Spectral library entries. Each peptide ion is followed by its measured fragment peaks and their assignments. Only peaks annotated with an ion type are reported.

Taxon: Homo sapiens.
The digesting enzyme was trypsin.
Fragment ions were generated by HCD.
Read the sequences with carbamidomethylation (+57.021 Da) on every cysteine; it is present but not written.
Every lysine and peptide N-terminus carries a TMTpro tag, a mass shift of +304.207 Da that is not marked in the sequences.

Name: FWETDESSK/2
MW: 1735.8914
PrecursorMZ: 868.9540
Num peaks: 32
120.080 2 immonium F
159.091 6 immonium W
305.215 46 tag ion
316.127 3 internal WE
424.288 47 a(1)
451.320 32 y(1)
452.283 100 b(1)
538.351 30 y(2)
610.365 20 a(2)
625.383 38 y(3)
638.361 33 b(2)
736.413 11 y(4)-18
739.408 10 a(3)
754.425 50 y(4)
767.404 54 b(3)
851.439 3 y(5)-18
859.948 7 prec-18(2+)
952.494 4 y(6)-18
965.465 3 b(5)-18
970.499 43 y(6)
983.478 57 b(5)
1081.525 7 y(7)-18
1084.525 9 a(6)
1094.511 2 b(6)-18
1099.542 26 y(7)
1112.521 32 b(6)
1171.552 6 a(7)
1181.540 4 b(7)-18
1199.554 16 b(7)
1267.615 2 y(8)-18
1268.581 7 b(8)-18
1285.620 32 y(8)
How sure: secure

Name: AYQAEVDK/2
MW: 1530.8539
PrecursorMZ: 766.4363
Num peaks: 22
136.076 11 immonium Y
305.215 41 tag ion
348.259 32 a(1)
363.166 7 internal YQA
376.253 100 b(1)
451.322 98 y(1)
511.323 14 a(2)
539.316 41 b(2)
566.348 37 y(2)
639.384 15 a(3)
665.420 27 y(3)
667.376 50 b(3)
738.409 46 b(4)
794.462 25 y(4)
865.499 26 y(5)
867.455 60 b(5)
938.527 8 a(6)
966.525 29 b(6)
976.529 14 y(6)-17
993.556 19 y(6)
1081.552 47 b(7)
1156.619 25 y(7)
How sure: secure